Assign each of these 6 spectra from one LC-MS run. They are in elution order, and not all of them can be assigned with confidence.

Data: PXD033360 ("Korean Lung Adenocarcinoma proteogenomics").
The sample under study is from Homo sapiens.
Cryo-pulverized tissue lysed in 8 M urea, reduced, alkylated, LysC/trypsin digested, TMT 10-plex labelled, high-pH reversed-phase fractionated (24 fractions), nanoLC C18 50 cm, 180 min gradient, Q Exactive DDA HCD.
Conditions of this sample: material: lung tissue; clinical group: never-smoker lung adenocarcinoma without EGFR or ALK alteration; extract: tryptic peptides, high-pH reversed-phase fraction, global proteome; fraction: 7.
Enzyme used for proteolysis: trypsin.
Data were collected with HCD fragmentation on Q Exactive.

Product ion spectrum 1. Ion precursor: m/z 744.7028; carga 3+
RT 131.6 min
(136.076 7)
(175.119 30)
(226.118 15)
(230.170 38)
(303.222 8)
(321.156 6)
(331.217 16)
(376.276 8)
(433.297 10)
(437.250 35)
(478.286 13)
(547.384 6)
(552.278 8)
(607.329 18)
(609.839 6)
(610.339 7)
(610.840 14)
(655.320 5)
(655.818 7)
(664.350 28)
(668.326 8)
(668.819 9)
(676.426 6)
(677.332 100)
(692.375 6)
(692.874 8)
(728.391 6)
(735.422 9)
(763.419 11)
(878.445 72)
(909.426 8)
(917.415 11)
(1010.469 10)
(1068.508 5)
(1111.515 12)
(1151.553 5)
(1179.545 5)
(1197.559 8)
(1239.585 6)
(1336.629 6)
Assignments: y1 = 175.119 | y3 = 437.250 | y4 = 552.278 | y11(2+) = 677.332 | b1 = 331.217 | b2 = 478.286 | b3 = 607.329 | b4 = 664.350 | b5 = 763.419 | b6 = 878.445 | y2-NH3 = 321.156 | y7-NH3 = 909.426 | y8-NH3 = 1010.469 | y9-NH3 = 1111.515 | y10-NH3 = 1239.585 | y11-NH3 = 1336.629 | y11-H2O(2+) = 668.326 | y11-NH3(2+) = 668.819 | a1 = 303.222 | a5 = 735.422 | int. PQ = 226.118 | imm Y = 136.076 | whole tag = 230.170
Top candidate: [TMT6plex]-TFEGVDPQTTSMRDVYR at M+1
Match confidence: firm
Next best: none close
Modifications: a TMT 6/10/11-plex tag on the N-terminus
Formula: C93[13C]4H152N25[15N]O32S
Backbone bonds with an ion: 9 of 16

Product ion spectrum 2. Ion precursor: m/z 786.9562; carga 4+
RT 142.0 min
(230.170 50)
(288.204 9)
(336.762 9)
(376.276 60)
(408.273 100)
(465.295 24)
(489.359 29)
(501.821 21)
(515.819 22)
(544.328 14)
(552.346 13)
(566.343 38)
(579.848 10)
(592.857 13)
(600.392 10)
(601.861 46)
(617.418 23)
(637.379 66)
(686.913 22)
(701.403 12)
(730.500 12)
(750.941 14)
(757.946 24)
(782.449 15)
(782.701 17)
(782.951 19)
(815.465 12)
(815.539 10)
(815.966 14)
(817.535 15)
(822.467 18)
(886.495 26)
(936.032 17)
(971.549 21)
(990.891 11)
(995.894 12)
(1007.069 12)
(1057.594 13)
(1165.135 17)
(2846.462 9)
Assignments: y1 = 376.276 | y2 = 489.359 | y3 = 617.418 | y4 = 730.500 | y5 = 817.535 | y10(2+) = 701.403 | y11(2+) = 757.946 | y12(2+) = 822.467 | y13(2+) = 886.495 | y14(2+) = 936.032 | y15(2+) = 971.549 | y16(2+) = 1007.069 | y17(2+) = 1057.594 | y19(2+) = 1165.135 | b3 = 815.539 | b3(2+) = 408.273 | b4(2+) = 465.295 | b5(2+) = 515.819 | b6(2+) = 566.343 | b7(2+) = 601.861 | b8(2+) = 637.379 | b9(2+) = 686.913 | b10(2+) = 750.941 | b11(2+) = 815.465 | y3-NH3 = 600.392 | b7-H2O(2+) = 592.857 | parent-NH3(4+) = 782.449 | whole tag = 230.170 | parent-NH3(4+) isotope = 782.701 | parent-NH3(4+) 2nd isotope = 782.951 | b11(2+) isotope = 815.966
Top candidate: [TMT6plex]-K[TMT6plex]LDNTTAAVQELGRENQSLQIK[TMT6plex] at M+1
Match confidence: firm
Next best: none close
Modifications: a TMT 6/10/11-plex tag on the N-terminus, a TMT 6/10/11-plex tag on K1 and a TMT 6/10/11-plex tag on K22
Formula: C127[13C]12H238N35[15N]3O43
Backbone bonds with an ion: 15 of 21

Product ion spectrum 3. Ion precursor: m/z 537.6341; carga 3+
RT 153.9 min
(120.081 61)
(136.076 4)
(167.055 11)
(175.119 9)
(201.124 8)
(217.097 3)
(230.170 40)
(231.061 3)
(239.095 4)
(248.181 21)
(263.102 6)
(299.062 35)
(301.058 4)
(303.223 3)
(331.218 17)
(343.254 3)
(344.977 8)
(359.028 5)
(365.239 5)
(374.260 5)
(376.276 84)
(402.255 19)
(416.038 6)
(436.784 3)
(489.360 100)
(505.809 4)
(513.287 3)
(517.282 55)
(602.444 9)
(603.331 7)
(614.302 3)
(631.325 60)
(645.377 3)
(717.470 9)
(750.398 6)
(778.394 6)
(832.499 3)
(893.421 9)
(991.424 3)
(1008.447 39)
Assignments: y1 = 376.276 | y2 = 489.360 | y3 = 602.444 | y4 = 717.470 | y5 = 832.499 | b1 = 331.218 | b2 = 402.255 | b3 = 517.282 | b4 = 631.325 | b5 = 778.394 | b6 = 893.421 | b7 = 1008.447 | b4-NH3 = 614.302 | b7-NH3 = 991.424 | a1 = 303.223 | a2 = 374.260 | a4 = 603.331 | a5 = 750.398 | int. N[Deamidated]D = 231.061 | int. FN[Deamidated] = 263.102 | imm F = 120.081 | whole tag = 230.170
Top candidate: [TMT6plex]-TADNFN[Deamidated]DILK[TMT6plex] at M+1
Match confidence: good
Next best: none close
Modifications: a TMT 6/10/11-plex tag on the N-terminus, deamidation on N6 and a TMT 6/10/11-plex tag on K10
Formula: C66[13C]8H118N14[15N]2O23
Backbone bonds with an ion: 9 of 9

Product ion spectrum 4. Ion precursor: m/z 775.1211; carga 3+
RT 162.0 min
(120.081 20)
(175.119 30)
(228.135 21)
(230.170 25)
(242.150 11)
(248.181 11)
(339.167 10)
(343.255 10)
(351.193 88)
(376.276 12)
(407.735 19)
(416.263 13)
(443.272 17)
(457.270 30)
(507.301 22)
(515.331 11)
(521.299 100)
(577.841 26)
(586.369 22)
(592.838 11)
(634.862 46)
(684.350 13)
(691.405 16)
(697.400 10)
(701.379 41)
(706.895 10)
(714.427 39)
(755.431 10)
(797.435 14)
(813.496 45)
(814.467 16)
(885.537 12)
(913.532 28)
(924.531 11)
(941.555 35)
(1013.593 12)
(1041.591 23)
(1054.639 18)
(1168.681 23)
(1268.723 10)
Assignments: y1 = 175.119 | y3 = 416.263 | y4 = 515.331 | y5 = 586.369 | y6 = 714.427 | y7 = 813.496 | y8 = 941.555 | y9 = 1054.639 | y10 = 1168.681 | b4 = 701.379 | b4(2+) = 351.193 | b5 = 814.467 | b5(2+) = 407.735 | b6 = 913.532 | b6(2+) = 457.270 | b7 = 1041.591 | b7(2+) = 521.299 | b8(2+) = 577.841 | b9 = 1268.723 | b9(2+) = 634.862 | b10(2+) = 691.405 | b11(2+) = 755.431 | y6-NH3 = 697.400 | y8-NH3 = 924.531 | b4-NH3 = 684.350 | b5-NH3 = 797.435 | a6 = 885.537 | a7 = 1013.593 | int. VQ = 228.135 | int. QL = 242.150 | whole tag = 230.170
Top candidate: [TMT6plex]-READLVQLNLQVQAVLQR at M+1
Match confidence: firm
Next best: none close
Modifications: a TMT 6/10/11-plex tag on the N-terminus
Formula: C98[13C]4H177N30[15N]O30
Backbone bonds with an ion: 13 of 17

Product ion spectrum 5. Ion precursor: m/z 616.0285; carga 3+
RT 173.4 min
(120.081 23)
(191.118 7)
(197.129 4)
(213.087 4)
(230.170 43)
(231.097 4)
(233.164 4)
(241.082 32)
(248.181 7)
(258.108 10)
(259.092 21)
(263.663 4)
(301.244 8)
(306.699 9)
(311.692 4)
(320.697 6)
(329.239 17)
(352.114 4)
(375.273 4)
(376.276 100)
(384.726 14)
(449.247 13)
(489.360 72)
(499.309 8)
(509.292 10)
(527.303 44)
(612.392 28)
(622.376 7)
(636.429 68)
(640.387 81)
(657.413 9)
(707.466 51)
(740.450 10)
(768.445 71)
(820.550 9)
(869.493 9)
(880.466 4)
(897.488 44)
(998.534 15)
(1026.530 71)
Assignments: y1 = 376.276 | y2 = 489.360 | y3 = 636.429 | y4 = 707.466 | y5 = 820.550 | b1 = 329.239 | b3 = 527.303 | b4 = 640.387 | b5 = 768.445 | b6 = 897.488 | b7 = 1026.530 | b3-H2O = 509.292 | b4-H2O = 622.376 | b6-NH3 = 880.466 | a1 = 301.244 | a3 = 499.309 | a4 = 612.392 | a5 = 740.450 | a6 = 869.493 | a7 = 998.534 | int. EE-CO = 231.097 | int. EE-H2O = 241.082 | int. QE = 258.108 | int. EE = 259.092 | imm F = 120.081 | whole tag = 230.170
Top candidate: [TMT6plex]-VES[Dehydrated]LQEEIAFLK[TMT6plex]
Match confidence: tentative
Next best: [TMT6plex]-VE[Dehydrated]SLQEEIAFLK[TMT6plex] (speculative)
Localization is not certain.

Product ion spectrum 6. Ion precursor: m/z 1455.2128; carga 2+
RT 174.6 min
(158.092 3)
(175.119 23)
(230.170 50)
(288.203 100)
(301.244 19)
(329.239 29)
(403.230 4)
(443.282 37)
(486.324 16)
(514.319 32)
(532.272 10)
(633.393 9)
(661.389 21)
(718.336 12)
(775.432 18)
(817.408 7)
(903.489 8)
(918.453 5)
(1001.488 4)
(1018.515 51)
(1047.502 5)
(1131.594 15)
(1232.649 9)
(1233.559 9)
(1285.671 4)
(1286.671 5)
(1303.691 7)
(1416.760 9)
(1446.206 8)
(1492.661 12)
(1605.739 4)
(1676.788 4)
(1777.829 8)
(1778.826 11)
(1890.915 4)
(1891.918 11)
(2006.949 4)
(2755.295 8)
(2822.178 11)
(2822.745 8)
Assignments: y1 = 175.119 | y2 = 288.203 | y3 = 403.230 | y4 = 532.272 | y6 = 718.336 | y7 = 817.408 | y8 = 918.453 | y9 = 1047.502 | y11 = 1233.559 | y13 = 1492.661 | y14 = 1605.739 | y15 = 1676.788 | y16 = 1777.829 | y17 = 1890.915 | b1 = 329.239 | b2 = 443.282 | b3 = 514.319 | b4 = 661.389 | b5 = 775.432 | b6 = 903.489 | b7 = 1018.515 | b8 = 1131.594 | b9 = 1232.649 | b10 = 1303.691 | b11 = 1416.760 | y1-NH3 = 158.092 | b7-NH3 = 1001.488 | b10-H2O = 1285.671 | a1 = 301.244 | a3 = 486.324 | a4 = 633.393 | parent-NH3(2+) = 1446.206 | whole tag = 230.170 | b10-H2O isotope = 1286.671 | y16 isotope = 1778.826 | y17 isotope = 1891.918
Top candidate: [TMT6plex]-VNAFNQDITALMQGEETVGEEDIR at M+1
Match confidence: firm
Next best: none close
Modifications: a TMT 6/10/11-plex tag on the N-terminus
Formula: C120[13C]4H199N32[15N]O45S
Backbone bonds with an ion: 20 of 23